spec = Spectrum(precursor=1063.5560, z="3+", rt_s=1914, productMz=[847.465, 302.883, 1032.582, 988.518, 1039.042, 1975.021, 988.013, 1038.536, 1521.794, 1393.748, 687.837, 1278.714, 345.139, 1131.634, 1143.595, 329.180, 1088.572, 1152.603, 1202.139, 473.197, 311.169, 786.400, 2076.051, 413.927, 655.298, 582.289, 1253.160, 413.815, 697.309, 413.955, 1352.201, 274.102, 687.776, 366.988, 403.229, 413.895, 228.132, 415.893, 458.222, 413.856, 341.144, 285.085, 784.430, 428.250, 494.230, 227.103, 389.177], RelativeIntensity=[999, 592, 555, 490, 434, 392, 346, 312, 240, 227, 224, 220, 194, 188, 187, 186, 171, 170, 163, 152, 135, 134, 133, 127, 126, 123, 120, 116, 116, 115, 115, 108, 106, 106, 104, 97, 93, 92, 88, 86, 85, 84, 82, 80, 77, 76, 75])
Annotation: 403.229: y3 +VER, 847.465: y7, 1032.582: y9 +GK, 1131.634: y10 +V, 1278.714: y11 +F, 1393.748: y12 +D, 1521.794: y13 +Q, 1975.021: y17, 988.013: y17++, 2076.051: y18 +T, 1038.536: y18++, 1152.603: y20++ +Q(deam)V, 1202.139: y21++ +V, 1352.201: y24++ +AQT, 786.400: b8, 1143.595: y20-H2O++, 227.103: PE internal, 228.132: NL internal, 274.102: SGE internal, 311.169: QTV-H2O internal, 329.180: QTV internal, 341.144: PEN internal, 345.139: SGEA internal, 458.222: QTVQ(deam) internal, 582.289: PENLQ internal, 697.309: PENLQD internal, 988.518: y17++ M+1, 1039.042: y18++ M+1
Shortlist: {"IVSGEAQTVQ(deam)VTPENLQDFVGKPVFTVER": "low", "IVSGEAQTVQVTPENLQDFVGKPVFTVER as its M+1 isotope": "very low"}
Observed mass: 3187.646 Da

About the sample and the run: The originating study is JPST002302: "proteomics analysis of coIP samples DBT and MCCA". Sample origin: Mus musculus. Enzymatic digestion was performed using trypsin. Acquisition: HCD on Q Exactive.